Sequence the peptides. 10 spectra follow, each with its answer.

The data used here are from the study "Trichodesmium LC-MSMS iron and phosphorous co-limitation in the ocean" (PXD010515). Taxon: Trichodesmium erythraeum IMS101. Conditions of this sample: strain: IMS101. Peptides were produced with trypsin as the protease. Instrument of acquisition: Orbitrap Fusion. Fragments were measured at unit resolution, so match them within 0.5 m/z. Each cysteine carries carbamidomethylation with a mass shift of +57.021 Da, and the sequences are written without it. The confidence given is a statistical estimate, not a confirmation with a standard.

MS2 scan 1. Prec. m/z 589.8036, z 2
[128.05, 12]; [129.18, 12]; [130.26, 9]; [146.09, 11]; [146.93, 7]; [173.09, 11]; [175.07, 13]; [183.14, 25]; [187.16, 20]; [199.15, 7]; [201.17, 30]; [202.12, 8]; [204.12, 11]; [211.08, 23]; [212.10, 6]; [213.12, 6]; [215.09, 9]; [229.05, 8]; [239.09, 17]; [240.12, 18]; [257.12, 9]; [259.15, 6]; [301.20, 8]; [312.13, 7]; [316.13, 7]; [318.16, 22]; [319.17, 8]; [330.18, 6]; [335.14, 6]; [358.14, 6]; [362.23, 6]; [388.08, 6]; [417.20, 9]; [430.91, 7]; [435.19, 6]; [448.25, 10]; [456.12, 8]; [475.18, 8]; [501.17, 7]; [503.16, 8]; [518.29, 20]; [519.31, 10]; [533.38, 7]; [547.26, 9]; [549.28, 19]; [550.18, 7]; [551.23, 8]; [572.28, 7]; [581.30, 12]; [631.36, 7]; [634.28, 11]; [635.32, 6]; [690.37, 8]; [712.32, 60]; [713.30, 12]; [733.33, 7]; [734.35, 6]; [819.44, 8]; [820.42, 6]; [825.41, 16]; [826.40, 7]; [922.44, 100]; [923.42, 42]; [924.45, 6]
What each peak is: 175.07 y1 | 229.05 a2 | 239.09 b2-H2O | 240.12 b2-NH3 | 257.12 b2 | 318.16 y2-NH3 | 335.14 y2 | 448.25 y3 | 549.28 y4 | 550.18 y4 M+1 | 712.32 y5 | 825.41 y6 | 922.44 y7 | 923.42 y7 M+1
Assignment: QQPIYTLCR
Reliability: 0.99
Calculated monoisotopic mass: 1177.5914 Da; Bonds covered: 7 of 8; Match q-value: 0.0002; Precursor neutral mass: 1177.593 Da; Stretches of unproven order: none

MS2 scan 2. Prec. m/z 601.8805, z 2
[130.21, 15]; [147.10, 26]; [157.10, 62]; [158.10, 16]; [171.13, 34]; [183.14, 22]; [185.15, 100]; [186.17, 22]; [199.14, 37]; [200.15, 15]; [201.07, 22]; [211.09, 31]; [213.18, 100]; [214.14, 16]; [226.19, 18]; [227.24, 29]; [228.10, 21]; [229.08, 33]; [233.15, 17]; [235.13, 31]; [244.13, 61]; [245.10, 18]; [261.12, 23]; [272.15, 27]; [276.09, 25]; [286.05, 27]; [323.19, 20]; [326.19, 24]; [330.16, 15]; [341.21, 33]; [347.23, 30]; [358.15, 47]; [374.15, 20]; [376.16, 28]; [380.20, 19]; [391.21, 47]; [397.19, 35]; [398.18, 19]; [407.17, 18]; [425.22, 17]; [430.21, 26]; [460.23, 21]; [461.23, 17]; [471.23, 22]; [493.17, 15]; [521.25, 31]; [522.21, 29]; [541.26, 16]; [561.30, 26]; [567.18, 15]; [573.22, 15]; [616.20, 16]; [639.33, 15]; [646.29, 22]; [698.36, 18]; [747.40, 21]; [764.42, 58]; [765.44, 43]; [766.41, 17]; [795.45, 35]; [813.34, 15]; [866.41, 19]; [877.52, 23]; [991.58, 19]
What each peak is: 147.10 y1 | 185.15 a2 | 213.18 b2 | 226.19 y2-H2O | 244.13 y2 | 326.19 b3 | 374.15 y3-NH3 | 391.21 y3 | 747.40 y6-NH3 | 764.42 y6 | 877.52 y7
Assignment: VLLIYPLFPK
Reliability: 0.99
Calculated monoisotopic mass: 1201.7475 Da; Bonds covered: 6 of 9; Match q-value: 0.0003; Precursor neutral mass: 1201.746 Da; Stretches of unproven order: V1-L2, Y5-L7

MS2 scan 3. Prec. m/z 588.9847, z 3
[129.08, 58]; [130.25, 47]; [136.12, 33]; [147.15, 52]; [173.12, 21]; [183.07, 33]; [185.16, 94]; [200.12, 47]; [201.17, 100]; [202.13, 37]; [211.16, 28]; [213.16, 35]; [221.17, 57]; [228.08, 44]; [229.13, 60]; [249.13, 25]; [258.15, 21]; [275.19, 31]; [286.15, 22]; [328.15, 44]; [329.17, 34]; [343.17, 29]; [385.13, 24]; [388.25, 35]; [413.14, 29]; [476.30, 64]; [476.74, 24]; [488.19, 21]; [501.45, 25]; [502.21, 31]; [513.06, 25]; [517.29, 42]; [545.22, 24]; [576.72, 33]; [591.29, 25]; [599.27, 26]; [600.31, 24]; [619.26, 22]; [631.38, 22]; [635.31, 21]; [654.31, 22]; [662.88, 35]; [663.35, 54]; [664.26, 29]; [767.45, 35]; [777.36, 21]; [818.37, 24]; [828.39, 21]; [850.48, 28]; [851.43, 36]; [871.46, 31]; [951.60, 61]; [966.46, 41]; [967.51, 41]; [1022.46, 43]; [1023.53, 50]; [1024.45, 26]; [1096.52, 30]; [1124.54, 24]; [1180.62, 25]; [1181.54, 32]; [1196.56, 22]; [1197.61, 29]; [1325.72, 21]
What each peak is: 129.08 y1-H2O | 136.12 immonium Y | 147.15 y1 | 185.16 a2 | 213.16 b2 | 258.15 y2-NH3 | 275.19 y2 | 328.15 b3 | 388.25 y3 | 501.45 y4 | 591.29 y11^2 | 654.31 y13-NH3^2 or y13-H2O^2 | 662.88 y13^2 | 777.36 y15^2 | 850.48 y7 | 1022.46 y9 | 1180.62 y11
Assignment: VLDIGSGTGDGYELLKK
Reliability: 0.99
Calculated monoisotopic mass: 1763.9305 Da; Bonds covered: 10 of 16; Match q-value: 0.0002; Precursor neutral mass: 1763.932 Da; Stretches of unproven order: V1-L2, G5-S6, G7-T8, G9-D10, G11-E13

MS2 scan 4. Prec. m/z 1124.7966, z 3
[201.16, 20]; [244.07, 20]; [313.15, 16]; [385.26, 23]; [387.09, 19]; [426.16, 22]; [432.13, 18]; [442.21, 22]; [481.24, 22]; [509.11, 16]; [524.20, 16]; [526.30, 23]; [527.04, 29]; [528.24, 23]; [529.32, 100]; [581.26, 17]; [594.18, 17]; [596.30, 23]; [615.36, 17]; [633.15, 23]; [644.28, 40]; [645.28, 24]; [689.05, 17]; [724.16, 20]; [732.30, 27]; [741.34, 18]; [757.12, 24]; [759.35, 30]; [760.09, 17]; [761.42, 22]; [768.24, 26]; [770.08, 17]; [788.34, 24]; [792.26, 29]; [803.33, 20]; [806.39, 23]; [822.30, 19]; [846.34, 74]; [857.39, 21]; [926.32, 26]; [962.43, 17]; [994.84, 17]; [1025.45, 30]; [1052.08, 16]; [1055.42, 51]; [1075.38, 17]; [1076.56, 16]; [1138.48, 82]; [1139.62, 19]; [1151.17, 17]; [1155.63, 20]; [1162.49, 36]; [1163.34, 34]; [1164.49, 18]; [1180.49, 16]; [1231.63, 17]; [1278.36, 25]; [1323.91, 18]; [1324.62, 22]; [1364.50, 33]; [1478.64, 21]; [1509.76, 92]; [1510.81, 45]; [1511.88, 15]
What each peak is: 385.26 y3 | 442.21 y4 | 481.24 y9^2 | 527.04 b5-NH3 | 529.32 y5 | 644.28 y6 | 741.34 y7-H2O | 759.35 y7 | 822.30 b7 | 846.34 y8 | 1075.38 y10 | 1162.49 y11 | 1324.62 y25-H2O^2 | 1364.50 y13 | 1478.64 y14
Assignment: EENGNYDLDLSDSDVDLNSDSNDSDDSGPIR
Reliability: 0.90
Calculated monoisotopic mass: 3371.3669 Da; Bonds covered: 12 of 30; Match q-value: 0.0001; Precursor neutral mass: 3371.368 Da; Stretches of unproven order: E1-D7, L8-L17, S19-D20, P29-R31

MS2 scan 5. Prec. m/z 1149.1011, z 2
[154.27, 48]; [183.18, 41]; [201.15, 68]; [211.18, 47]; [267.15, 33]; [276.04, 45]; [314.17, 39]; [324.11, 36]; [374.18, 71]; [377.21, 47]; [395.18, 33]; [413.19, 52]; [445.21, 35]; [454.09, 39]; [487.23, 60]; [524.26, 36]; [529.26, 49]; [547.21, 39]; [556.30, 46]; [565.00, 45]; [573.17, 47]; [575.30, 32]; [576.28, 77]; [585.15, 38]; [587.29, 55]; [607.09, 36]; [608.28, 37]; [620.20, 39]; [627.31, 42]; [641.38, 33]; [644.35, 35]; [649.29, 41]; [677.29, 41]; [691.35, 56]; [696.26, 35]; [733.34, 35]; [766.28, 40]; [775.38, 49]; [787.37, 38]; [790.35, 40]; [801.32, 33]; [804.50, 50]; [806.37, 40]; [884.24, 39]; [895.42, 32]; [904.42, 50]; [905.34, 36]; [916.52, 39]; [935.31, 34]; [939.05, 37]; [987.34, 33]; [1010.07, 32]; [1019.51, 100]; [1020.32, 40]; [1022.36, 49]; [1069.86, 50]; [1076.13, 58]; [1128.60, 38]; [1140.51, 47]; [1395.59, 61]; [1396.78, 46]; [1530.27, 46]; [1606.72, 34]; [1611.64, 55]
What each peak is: 183.18 a2 | 211.18 b2 | 324.11 b3 | 487.23 b4 | 556.30 b5-H2O | 691.35 y6 | 790.35 b7 | 804.50 y7 | 1019.51 y9 | 1020.32 y9 M+1
Assignment: LPIYSDTIDFISQLSQTDLK
Reliability: 0.90
Calculated monoisotopic mass: 2296.1838 Da; Bonds covered: 7 of 19; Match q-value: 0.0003; Precursor neutral mass: 2296.188 Da; Stretches of unproven order: L1-P2, S5-T7, I8-I11, S12-Q13, S15-K20

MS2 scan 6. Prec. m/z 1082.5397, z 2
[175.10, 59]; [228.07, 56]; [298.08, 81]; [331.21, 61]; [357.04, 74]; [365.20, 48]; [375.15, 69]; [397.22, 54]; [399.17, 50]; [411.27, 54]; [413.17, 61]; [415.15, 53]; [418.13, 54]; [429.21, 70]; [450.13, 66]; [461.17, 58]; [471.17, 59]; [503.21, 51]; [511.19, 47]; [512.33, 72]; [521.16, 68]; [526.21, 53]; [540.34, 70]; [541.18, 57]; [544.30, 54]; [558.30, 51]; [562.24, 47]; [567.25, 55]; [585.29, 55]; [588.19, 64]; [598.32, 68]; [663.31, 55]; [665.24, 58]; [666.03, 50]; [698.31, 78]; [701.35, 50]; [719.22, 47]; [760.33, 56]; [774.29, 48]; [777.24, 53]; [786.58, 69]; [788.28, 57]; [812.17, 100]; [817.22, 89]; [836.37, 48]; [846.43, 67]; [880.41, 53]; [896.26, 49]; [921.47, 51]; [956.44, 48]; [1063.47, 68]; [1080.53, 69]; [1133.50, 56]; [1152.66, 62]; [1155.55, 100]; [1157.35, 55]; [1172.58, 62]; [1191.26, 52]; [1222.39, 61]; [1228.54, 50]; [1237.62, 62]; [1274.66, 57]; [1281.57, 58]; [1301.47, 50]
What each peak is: 228.07 b2 | 375.15 b3 | 411.27 y3 | 512.33 b4 | 540.34 y4 | 598.32 y10^2 | 698.31 b5 | 880.41 b7-H2O | 1080.53 y9 | 1155.55 b10
Assignment: LNFHWLSADALQEVEYTK
Reliability: 0.99
Calculated monoisotopic mass: 2163.0637 Da; Bonds covered: 9 of 17; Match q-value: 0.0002; Precursor neutral mass: 2163.065 Da; Stretches of unproven order: L1-N2, L6-A8, L11-V14, Y16-K18

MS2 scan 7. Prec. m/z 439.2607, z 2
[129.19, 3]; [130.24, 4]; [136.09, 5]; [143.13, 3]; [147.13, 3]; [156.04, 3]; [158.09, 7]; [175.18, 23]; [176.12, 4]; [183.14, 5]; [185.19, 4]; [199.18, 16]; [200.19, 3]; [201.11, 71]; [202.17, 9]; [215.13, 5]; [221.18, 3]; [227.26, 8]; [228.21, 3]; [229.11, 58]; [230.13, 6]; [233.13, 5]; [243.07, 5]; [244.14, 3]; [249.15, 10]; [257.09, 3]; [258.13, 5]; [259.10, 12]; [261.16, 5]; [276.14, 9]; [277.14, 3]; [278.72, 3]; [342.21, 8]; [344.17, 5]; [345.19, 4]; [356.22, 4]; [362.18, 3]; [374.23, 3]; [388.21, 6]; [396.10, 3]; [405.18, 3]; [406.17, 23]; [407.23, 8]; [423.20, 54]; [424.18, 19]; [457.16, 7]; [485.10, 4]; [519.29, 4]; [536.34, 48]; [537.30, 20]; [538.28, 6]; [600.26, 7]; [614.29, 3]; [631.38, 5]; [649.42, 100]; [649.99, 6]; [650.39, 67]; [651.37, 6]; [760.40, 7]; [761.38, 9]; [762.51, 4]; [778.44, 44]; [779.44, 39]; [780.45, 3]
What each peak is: 158.09 y1-NH3 | 175.18 y1 | 201.11 a2 | 229.11 b2 | 258.13 y2-H2O | 259.10 y2-NH3 | 276.14 y2 | 342.21 b3 | 405.18 y3-H2O | 406.17 y3-NH3 | 407.23 y3-NH3 M+1 | 423.20 y3 | 424.18 y3 M+1 | 519.29 y4-NH3 | 536.34 y4 | 537.30 y4 M+1 | 631.38 y5-H2O | 649.42 y5 | 760.40 y6-H2O | 761.38 y6-NH3 | 762.51 y6-NH3 M+1 | 778.44 y6
Assignment: VELIFTR
Reliability: 0.99
Calculated monoisotopic mass: 876.5069 Da; Bonds covered: 6 of 6; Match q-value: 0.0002; Precursor neutral mass: 876.507 Da; Stretches of unproven order: none

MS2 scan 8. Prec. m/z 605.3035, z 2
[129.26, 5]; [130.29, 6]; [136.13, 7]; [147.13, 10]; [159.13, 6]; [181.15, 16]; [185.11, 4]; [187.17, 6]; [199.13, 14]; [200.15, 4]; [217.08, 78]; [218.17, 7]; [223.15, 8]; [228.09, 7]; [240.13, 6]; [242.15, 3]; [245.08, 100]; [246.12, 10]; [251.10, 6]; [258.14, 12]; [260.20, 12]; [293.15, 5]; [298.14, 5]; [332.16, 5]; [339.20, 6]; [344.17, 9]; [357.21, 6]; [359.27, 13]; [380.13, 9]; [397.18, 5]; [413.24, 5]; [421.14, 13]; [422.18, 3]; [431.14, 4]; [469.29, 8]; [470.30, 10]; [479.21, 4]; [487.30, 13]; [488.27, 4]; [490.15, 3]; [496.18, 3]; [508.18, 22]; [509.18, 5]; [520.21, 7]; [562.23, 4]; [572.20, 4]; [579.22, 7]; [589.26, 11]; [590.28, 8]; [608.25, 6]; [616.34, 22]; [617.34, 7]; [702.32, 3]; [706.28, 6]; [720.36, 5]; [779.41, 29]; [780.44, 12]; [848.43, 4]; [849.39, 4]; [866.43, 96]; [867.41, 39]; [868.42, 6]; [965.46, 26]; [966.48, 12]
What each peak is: 136.13 immonium Y | 147.13 y1 | 217.08 a2 | 242.15 y2-H2O | 245.08 b2 | 260.20 y2 | 344.17 b3 | 359.27 y3 | 413.24 b4-H2O | 431.14 b4 | 469.29 y4-H2O | 470.30 y4-NH3 | 487.30 y4 | 488.27 y4 M+1 | 616.34 y5 | 617.34 y5 M+1 | 779.41 y6 | 780.44 y6 M+1 | 848.43 y7-H2O | 849.39 y7-NH3 | 866.43 y7 | 867.41 y7 M+1 | 965.46 y8 | 966.48 y8 M+1
Assignment: DEVSYEQVLK
Reliability: 0.99
Calculated monoisotopic mass: 1208.5925 Da; Bonds covered: 8 of 9; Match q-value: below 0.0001; Precursor neutral mass: 1208.592 Da; Stretches of unproven order: D1-E2

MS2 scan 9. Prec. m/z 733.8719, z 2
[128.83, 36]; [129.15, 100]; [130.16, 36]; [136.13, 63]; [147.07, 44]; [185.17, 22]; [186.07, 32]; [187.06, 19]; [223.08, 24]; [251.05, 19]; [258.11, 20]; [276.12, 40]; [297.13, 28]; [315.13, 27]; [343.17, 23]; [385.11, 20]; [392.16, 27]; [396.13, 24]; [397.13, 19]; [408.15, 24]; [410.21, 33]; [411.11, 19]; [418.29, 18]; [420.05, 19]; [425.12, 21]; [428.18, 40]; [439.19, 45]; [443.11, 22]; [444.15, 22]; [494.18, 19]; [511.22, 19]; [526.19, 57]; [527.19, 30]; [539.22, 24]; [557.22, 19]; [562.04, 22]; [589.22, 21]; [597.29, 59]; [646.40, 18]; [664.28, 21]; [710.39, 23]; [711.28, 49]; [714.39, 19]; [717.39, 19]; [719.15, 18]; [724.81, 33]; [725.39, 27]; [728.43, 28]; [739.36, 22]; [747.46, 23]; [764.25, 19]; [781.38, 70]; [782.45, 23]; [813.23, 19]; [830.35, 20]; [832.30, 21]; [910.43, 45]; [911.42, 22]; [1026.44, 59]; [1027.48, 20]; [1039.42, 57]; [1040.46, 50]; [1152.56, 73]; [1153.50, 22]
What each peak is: 129.15 y1-H2O | 136.13 immonium Y | 147.07 y1 | 187.06 b2 | 258.11 y2-H2O | 276.12 y2 | 297.13 b3-H2O | 315.13 b3 | 410.21 b4-H2O | 428.18 b4 | 439.19 y3 | 526.19 y4 | 539.22 b5-H2O | 557.22 b5 | 597.29 y5 | 710.39 y6 | 724.81 prec-H2O^2 | 739.36 b7-H2O | 781.38 y7 | 782.45 y7 M+1 | 910.43 y8 | 911.42 y8 M+1 | 1039.42 y9 | 1152.56 y10 | 1153.50 y10 M+1
Assignment: EGKLEEAIASYEK
Reliability: 0.99
Calculated monoisotopic mass: 1465.7300 Da; Bonds covered: 11 of 12; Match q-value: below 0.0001; Precursor neutral mass: 1465.729 Da; Stretches of unproven order: E1-G2

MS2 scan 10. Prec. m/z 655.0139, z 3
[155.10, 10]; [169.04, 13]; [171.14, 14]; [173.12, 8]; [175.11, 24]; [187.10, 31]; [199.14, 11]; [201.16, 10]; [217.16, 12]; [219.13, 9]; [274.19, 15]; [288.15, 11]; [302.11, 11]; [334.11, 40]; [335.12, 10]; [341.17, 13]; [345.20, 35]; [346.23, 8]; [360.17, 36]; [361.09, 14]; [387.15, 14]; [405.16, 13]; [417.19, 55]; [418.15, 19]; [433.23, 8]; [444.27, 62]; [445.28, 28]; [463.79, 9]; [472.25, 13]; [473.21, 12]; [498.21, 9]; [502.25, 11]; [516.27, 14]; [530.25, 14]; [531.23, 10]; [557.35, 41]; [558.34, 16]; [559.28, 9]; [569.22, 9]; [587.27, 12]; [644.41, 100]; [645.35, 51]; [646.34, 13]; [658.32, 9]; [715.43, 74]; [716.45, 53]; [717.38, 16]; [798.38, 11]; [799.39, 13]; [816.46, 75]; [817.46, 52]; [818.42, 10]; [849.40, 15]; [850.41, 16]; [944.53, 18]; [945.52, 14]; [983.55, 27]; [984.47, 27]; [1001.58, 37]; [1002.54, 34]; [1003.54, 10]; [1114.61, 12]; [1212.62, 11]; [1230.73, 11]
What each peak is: 169.04 b2-H2O | 173.12 y3^2 | 175.11 y1 | 187.10 b2 | 274.19 y2 | 334.11 b3 | 345.20 y3 | 405.16 a4 | 433.23 b4 | 444.27 y4 | 463.79 y9-H2O^2 | 472.25 b5-H2O | 557.35 y5 | 558.34 y5 M+1 | 569.22 b6-H2O | 587.27 b6 | 644.41 y6 | 645.35 y6 M+1 | 715.43 y7 | 816.46 y8 | 849.40 b8 | 944.53 y9 | 983.55 y10-H2O | 1001.58 y10 | 1114.61 y11 | 1212.62 y12-NH3
Assignment: EGFVGPFDLGQTASLVAVR
Reliability: 0.99
Calculated monoisotopic mass: 1962.0211 Da; Bonds covered: 15 of 18; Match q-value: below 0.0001; Precursor neutral mass: 1962.020 Da; Stretches of unproven order: E1-G2, G5-P6, F7-D8